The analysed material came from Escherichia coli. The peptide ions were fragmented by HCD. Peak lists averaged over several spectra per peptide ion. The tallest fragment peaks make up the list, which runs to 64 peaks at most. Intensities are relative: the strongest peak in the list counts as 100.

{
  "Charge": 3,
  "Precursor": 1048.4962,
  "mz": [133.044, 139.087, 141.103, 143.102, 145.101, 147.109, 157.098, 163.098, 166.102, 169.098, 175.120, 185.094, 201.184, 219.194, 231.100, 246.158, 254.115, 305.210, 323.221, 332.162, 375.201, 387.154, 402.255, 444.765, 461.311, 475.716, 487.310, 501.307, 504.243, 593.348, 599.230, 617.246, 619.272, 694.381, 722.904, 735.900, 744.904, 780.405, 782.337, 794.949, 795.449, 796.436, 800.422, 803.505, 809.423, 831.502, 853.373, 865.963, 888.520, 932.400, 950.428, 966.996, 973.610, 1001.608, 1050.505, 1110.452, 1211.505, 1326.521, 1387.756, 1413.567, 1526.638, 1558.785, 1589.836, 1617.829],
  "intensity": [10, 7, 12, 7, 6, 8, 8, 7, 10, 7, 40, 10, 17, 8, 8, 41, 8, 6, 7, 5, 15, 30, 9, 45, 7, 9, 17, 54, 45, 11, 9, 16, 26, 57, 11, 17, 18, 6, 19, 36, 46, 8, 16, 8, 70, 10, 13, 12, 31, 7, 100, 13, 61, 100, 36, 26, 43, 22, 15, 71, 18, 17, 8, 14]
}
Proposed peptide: (itraq8)-REQLGLPSSDTEISDTC(cam)PAYDEEAR
Confidence in the match: 99%
Modified residues: an iTRAQ 8-plex tag on the N-terminus and carbamidomethylation on C17
Theoretical neutral mass: 3142.4668 Da
Backbone bonds with an ion: 20 of 24
Source protein: PEP-dependent dihydroxyacetone kinase, phosphoryl donor subunit DhaM (dhaM, P37349)
Location: 132-156
Taxon: Escherichia coli
Order not fixed by the main ion series: E2-L4, P7-S8, S9-D10
Peak annotations:
175.120	y1 +R
246.158	y2 +A
375.201	y3 +E
504.243	y4 +E
619.272	y5 +D
782.337	y6 +Y
853.373	y7 +A
950.428	y8 +P
475.716	y8²⁺
1110.452	y9 +C(cam)
1211.505	y10 +T
1326.521	y11 +D
1413.567	y12 +S
1526.638	y13 +I
461.311	b1 +(itraq8)-R
831.502	b4 +EQL
888.520	b5 +G
444.765	b5²⁺
1001.608	b6 +L
501.307	b6²⁺
593.348	b8²⁺ +PS
1387.756	b10 +SD
694.381	b10²⁺
744.904	b11²⁺ +T
1617.829	b12 +E
809.423	b12²⁺
865.963	b13²⁺ +I
966.996	b15²⁺ +SD
932.400	y8-H2O
735.900	b11-H2O²⁺
800.422	b12-H2O²⁺
803.505	a4
973.610	a6
1589.836	a12
141.103	internal PA-CO
157.098	internal PS-CO
169.098	internal PA
185.094	internal PS
231.100	internal TE
332.162	internal PAY
387.154	internal PSSD
617.246	internal PSSDTE
133.044	Imm-C(cam)
305.210	cleaved tag